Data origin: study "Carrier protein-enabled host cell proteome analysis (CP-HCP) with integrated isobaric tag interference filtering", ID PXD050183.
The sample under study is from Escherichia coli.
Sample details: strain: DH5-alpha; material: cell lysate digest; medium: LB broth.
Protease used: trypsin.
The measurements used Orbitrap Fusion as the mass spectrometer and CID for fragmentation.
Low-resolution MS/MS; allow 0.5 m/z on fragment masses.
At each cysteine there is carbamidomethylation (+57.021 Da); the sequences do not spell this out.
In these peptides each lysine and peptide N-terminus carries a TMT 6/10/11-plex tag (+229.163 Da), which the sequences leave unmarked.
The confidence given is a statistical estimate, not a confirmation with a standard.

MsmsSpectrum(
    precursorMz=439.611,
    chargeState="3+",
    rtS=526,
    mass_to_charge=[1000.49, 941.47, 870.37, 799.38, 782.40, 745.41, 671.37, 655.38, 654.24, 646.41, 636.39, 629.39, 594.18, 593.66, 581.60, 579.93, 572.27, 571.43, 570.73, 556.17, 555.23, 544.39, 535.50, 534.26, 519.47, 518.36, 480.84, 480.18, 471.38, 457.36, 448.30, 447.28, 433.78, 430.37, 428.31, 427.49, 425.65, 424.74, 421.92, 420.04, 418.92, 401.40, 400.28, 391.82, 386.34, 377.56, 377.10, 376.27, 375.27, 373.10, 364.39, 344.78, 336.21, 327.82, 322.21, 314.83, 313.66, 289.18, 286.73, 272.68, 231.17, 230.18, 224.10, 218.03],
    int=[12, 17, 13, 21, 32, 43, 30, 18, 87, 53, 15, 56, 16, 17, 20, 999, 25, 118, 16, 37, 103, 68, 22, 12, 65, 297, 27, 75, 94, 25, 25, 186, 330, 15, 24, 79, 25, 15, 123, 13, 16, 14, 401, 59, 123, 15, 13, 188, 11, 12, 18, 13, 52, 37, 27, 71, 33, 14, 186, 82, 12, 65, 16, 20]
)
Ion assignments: 376.27 y1 | 447.28 y2 | 518.36 y3 | 646.41 y4 | 745.41 y5 | 386.34 b1 | 286.73 b3(2+) | 671.37 b4 | 336.21 b4(2+) | 799.38 b5 | 400.28 b5(2+) | 471.38 b7(2+) | 629.39 y4-NH3 | 457.36 y7-H2O(2+) | 555.23 b3-NH3 | 782.40 b5-NH3 | 544.39 a3 | 433.78 parent-H2O(3+) | 377.10 y1 M+1 | 448.30 y2 M+1 | 519.47 y3 M+1 | 556.17 b3-NH3 M+1
Sequences that fit:
#1 RGEVQAAK (confidence 99%)
Modifications: only the fixed ones
Elemental formula: C51[13C]8H103N15[15N]2O16
Calculated monoisotopic mass: 1315.7978 Da
Explained intensity: 51%
Cleavages seen: 6 of 7
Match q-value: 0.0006